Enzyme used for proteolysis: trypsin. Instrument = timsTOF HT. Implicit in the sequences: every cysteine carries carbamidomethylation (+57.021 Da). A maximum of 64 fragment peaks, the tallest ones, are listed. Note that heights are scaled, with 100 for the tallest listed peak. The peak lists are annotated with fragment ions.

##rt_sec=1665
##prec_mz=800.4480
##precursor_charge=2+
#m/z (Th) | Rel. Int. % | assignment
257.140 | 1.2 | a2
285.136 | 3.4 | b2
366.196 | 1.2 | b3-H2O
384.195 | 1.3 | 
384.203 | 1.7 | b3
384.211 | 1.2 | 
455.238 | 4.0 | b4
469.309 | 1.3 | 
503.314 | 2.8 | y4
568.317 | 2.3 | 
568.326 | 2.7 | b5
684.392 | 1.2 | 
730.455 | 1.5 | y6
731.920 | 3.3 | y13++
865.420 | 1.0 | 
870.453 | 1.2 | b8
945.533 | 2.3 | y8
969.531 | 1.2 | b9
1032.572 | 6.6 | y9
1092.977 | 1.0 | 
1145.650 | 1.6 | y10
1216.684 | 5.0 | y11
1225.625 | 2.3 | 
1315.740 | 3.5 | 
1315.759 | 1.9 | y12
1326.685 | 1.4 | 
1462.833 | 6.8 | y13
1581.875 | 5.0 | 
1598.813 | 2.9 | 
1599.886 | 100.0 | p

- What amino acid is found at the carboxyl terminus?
  That is lysine (K).

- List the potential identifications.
  1. HFVALSTNVQEVKK: 99%